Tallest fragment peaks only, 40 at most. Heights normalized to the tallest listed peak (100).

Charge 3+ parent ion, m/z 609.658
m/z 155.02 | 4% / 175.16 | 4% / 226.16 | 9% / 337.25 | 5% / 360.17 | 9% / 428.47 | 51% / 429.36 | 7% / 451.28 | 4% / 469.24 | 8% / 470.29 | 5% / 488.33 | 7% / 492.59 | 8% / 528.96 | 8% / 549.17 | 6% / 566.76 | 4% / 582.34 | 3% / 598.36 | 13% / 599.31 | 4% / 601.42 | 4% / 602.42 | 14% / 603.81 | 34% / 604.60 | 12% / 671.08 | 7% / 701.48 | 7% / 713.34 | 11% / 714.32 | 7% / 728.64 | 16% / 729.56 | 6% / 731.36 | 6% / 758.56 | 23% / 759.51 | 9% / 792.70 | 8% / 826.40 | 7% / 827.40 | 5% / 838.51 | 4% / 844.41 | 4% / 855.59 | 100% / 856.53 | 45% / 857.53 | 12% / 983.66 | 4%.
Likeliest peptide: ENKDEDLKPGVNTLVR (0.99)
PTMs: none
Formula: C77H131N23O28
Explained intensity: 80%
Measured neutral mass: 1825.952 Da
Residues the ladder does not order: E1-N2, E5-D6, T13-V15
Peaks accounted for: 855.59 is y8 | 428.47 is y8++ | 856.53 is y8 iso1 | 603.81 is precursor-H2O+++ | 758.56 is y7 | 728.64 is y13++ | 602.42 is y5 | 713.34 is b6-H2O | 759.51 is y7 iso1 | 226.16 is b2-H2O | 469.24 is b4-H2O | 792.70 is y14++ | 528.96 is y14+++ | 492.59 is y9++ | 701.48 is y6 | 826.40 is b7-H2O | 488.33 is y4 | 671.08 is y12++ | 549.17 is y10++ | 731.36 is b6 | 175.16 is y1 | 983.66 is y9 | 844.41 is b7 | 838.51 is y8-NH3

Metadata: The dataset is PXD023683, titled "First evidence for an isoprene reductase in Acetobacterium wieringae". An anaerobic enrichment culture dominated by Acetobacterium wieringae (with a minor Comamonas sp.) was grown on H2/bicarbonate with or without isoprene to find proteins involved in isoprene reduction to methylbutene. Label-free comparative metaproteomics of replicate cultures from both conditions was combined with metagenome-assembled genomes. Sample details: organism: enrichment culture (Acetobacterium wieringae and Comamonas sp.); material: cells; medium: H2/bicarbonate minimal medium; treatment: no isoprene; time: 10 days. Enzyme: trypsin. Which instrument and fragmentation? Orbitrap Fusion Lumos and HCD. The fragment scans are low resolution (about ±0.5 m/z).